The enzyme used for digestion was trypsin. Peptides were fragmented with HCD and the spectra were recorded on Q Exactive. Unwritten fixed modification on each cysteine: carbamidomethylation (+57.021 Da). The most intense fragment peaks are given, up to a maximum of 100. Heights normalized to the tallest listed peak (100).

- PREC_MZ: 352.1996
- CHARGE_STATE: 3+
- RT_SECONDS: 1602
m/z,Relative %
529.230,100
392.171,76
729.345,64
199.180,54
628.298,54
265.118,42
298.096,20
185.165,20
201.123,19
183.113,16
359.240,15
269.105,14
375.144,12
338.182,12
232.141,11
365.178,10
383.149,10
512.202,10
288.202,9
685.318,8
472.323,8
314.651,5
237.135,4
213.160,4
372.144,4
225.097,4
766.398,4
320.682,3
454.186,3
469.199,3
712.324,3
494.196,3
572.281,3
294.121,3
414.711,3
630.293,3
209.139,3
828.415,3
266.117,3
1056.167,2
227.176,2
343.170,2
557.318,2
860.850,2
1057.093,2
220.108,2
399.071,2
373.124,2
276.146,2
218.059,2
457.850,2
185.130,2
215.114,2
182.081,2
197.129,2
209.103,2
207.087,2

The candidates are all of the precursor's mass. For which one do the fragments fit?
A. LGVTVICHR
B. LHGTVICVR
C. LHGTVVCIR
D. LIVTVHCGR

Candidate D.

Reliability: 0.99
What each peak is: VT-H2O internal at 183.113; IV-CO internal at 185.165; a(2)+ at 199.180; VT internal at 201.123; VH-CO internal at 209.139; IV internal at 213.160; y(2)-NH3+ at 215.114; CG internal at 218.059; b(2)+ at 227.176; y(2)+ at 232.141; VH internal at 237.135; y(4)++ at 265.118; HC internal at 298.096; y(5)++ at 314.651; TVH internal at 338.182; y(6)++ at 365.178; y(3)-NH3+ at 375.144; y(3)+ at 392.171; y(7)++ at 414.711; VHCG internal at 454.186; y(4)-NH3+ at 512.202; y(4)+ at 529.230; y(5)+ at 628.298; y(6)-NH3+ at 712.324; y(6)+ at 729.345; y(7)+ at 828.415